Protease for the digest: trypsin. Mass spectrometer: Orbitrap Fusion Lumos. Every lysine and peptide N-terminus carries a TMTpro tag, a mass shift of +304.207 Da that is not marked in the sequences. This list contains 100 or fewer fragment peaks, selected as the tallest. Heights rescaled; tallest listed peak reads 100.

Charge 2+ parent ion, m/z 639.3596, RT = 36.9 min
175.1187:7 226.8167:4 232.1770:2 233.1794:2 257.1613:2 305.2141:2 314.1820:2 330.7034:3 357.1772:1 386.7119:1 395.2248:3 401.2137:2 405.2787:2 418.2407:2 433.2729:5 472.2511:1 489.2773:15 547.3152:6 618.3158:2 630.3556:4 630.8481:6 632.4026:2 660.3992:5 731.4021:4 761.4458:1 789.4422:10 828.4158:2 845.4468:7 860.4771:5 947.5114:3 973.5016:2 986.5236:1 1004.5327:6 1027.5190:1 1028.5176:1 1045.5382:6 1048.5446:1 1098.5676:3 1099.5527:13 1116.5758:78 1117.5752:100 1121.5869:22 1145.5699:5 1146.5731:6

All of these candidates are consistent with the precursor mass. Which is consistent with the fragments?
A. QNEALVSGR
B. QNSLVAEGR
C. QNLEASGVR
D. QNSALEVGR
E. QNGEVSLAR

C

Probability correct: 99%
Annotation:
| m/z | ion |
|---|---|
| 175.12 | y1 |
| 257.16 | y2-NH3 |
| 305.21 | intact tag |
| 314.18 | y3-NH3 |
| 357.18 | int. NLE |
| 401.21 | y4-NH3 |
| 405.28 | a1 |
| 418.24 | y4 |
| 433.27 | b1 |
| 472.25 | y5-NH3 |
| 489.28 | y5 |
| 547.32 | b2 |
| 618.32 | y6 |
| 630.36 | p-H2O(2+) |
| 630.85 | p-NH3(2+) |
| 632.40 | a3 |
| 660.40 | b3 |
| 731.40 | y7 |
| 761.45 | a4 |
| 789.44 | b4 |
| 828.42 | y8-NH3 |
| 845.45 | y8 |
| 860.48 | b5 |
| 947.51 | b6 |
| 986.52 | b7-H2O |
| 1004.53 | b7 |